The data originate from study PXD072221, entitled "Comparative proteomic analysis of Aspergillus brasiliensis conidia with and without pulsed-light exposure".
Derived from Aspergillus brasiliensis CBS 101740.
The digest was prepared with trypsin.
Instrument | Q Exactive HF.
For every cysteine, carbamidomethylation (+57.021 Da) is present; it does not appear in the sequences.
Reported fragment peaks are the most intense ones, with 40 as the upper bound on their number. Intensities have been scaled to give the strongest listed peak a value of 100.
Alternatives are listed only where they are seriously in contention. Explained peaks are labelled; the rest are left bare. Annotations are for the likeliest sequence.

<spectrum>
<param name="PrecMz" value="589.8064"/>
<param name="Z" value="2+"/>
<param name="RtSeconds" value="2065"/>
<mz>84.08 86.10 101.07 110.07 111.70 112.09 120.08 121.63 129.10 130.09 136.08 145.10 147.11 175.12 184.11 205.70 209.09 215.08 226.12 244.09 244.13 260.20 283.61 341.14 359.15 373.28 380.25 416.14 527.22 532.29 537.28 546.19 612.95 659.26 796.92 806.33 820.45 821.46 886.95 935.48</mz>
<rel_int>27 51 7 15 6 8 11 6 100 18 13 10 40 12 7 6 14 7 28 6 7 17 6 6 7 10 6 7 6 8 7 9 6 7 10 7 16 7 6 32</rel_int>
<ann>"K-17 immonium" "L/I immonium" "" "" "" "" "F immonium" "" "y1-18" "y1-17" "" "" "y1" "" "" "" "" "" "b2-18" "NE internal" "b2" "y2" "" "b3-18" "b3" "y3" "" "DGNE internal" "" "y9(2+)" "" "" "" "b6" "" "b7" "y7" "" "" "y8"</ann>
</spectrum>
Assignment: DKDGNEFLLK
ID confidence: very strong, 99%
Modified residues: none
Chemical formula: C52H83N13O18
Theoretical neutral mass: 1177.5979 Da
Explained intensity: 70%
Bonds covered: 7 of 9
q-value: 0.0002
Source protein: Aconitate hydratase, mitochondrial (ASPBRDRAFT_40905, A0A1L9UNG2)
Precursor neutral mass: 1177.598 Da